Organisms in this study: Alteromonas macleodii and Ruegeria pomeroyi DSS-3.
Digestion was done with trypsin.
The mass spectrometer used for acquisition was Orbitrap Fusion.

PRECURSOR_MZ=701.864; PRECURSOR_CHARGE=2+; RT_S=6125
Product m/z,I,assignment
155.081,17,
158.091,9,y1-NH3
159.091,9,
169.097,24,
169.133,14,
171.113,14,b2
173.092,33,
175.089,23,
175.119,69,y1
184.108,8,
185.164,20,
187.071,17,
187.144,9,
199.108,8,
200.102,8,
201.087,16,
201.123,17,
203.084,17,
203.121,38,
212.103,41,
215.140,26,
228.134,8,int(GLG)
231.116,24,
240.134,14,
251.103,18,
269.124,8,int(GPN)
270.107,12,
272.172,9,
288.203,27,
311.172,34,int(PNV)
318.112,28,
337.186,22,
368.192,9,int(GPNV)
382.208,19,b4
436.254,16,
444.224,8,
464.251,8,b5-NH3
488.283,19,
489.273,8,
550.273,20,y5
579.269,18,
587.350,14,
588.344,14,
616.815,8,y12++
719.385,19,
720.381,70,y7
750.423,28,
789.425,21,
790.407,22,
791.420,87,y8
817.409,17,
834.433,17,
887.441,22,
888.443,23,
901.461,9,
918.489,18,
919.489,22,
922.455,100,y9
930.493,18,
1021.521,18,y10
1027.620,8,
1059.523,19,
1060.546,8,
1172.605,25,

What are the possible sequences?
LGPNVMAGLGFNGR [very high]